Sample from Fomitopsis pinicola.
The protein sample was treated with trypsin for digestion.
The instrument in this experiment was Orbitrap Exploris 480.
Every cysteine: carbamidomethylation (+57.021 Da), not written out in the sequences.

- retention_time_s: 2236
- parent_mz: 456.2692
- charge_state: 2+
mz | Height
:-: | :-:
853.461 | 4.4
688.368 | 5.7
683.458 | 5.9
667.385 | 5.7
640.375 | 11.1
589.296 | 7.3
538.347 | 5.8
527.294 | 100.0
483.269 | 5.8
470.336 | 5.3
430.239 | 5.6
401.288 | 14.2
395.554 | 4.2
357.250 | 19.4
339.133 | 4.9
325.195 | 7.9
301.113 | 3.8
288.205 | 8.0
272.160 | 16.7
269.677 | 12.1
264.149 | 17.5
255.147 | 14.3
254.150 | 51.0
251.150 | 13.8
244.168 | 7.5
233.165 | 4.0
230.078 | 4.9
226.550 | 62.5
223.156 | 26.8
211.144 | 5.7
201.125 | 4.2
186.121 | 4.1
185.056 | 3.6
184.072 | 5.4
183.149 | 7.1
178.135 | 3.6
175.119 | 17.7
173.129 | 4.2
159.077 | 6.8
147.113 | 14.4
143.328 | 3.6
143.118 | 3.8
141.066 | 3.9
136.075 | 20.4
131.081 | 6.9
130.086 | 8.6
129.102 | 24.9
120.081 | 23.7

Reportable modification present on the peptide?
The answer is no.

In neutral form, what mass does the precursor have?
It comes to 910.524 Da, via (m/z − 1.00728) × 2.

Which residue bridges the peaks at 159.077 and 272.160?
Difference 113.083, in line with leucine or isoleucine (L/I) (residue mass 113.084).

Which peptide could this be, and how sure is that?
ASLLPGTPR
Confidence: 99%

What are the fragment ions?
175.119 [y1]; 430.239 [y4]; 527.294 [y5]; 264.149 [y5^2]; 159.077 [b2]; 272.160 [b3]; 640.375 [b7]; 255.147 [y2-17]; 141.066 [b2-18]; 254.150 [b3-18]; 131.081 [a2]; 244.168 [a3]; 173.129 [internal SL-28]; 183.149 [internal LP-28]; 201.125 [internal SL]; 211.144 [internal LP]

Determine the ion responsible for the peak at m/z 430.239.
The ion y4 gives the peak at m/z 430.239; it corresponds to the last 4 residues (GTPR), charge 1+.

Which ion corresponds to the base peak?
mz=527.294; ion=y5; description=the last 5 residues (PGTPR), charge 1+